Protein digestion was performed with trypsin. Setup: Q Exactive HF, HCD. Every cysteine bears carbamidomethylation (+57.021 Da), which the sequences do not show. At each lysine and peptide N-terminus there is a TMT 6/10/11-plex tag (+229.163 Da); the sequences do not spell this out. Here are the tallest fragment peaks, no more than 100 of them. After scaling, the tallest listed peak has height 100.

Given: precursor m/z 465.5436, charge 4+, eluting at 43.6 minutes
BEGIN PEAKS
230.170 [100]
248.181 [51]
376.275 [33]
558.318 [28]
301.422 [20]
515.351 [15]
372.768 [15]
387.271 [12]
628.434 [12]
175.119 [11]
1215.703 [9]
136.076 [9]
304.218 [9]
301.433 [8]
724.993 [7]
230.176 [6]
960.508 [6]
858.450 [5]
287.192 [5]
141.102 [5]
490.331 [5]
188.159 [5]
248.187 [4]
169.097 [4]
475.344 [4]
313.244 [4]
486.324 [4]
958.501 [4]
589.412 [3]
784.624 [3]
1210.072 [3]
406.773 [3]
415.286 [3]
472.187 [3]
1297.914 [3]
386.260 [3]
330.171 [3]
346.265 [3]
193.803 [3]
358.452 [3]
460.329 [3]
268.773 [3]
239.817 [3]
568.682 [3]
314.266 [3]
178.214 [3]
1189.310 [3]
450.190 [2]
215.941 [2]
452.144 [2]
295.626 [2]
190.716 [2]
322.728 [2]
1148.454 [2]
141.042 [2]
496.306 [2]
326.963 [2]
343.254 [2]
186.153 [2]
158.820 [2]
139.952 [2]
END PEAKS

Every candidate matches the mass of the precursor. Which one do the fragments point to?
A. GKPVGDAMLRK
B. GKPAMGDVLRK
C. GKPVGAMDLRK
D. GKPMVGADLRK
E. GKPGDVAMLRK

GKPAMGDVLRK (B). The b and y ion matches total 4 for A, 7 for B, 4 for C, 4 for D and 4 for E.

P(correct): 98%
Matched peaks: cleaved tag (230.17), y1 (376.28), b7++ (558.32), y2-NH3 (515.35), y4++ (372.77), y3-NH3 (628.43), y9 (1215.70), b1 (287.19), b4++ (406.77), internal-PAMGD (472.19), b2++ (322.73)